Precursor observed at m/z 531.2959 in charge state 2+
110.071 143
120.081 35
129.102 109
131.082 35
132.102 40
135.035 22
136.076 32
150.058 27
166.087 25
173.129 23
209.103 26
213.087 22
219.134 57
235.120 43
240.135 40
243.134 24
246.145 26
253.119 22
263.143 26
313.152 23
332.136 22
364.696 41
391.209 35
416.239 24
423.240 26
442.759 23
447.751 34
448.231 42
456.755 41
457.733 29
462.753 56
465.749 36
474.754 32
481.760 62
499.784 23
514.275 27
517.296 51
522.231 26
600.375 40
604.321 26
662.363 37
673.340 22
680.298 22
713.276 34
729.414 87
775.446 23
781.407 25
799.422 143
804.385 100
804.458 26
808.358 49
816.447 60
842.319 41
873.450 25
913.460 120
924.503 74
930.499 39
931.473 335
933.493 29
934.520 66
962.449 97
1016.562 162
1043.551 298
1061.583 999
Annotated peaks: {"1061.583": "parent", "799.422": "b7-NH3", "913.460": "b8-NH3", "729.414": "b6", "816.447": "b7", "132.102": "y1", "240.135": "b2-H2O", "600.375": "b5", "930.499": "b8", "465.749": "b8++", "933.493": "y8", "804.458": "y7", "246.145": "y2"}
What it could be:
  KEKTLESNL | very high
Elemental formula: C45H80N12O17
Calculated monoisotopic mass: 1060.5764 Da
Precursor mass error: +0.8 ppm
Observed mass: 1060.577 Da
Stretches of unproven order: K3-L5

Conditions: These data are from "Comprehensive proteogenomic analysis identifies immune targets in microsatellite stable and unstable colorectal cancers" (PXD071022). Sample species: Homo sapiens. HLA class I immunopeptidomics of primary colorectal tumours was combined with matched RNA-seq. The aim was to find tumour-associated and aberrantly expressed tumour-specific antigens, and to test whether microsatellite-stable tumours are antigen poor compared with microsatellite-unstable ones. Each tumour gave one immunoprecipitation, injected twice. Experimental condition: material: primary tumor tissue (large intestine); clinical group: colorectal adenocarcinoma; extract: HLA class I peptides (W6/32 immunoprecipitation). Enzyme: none (no digestion step). Source instrument: Orbitrap Ascend.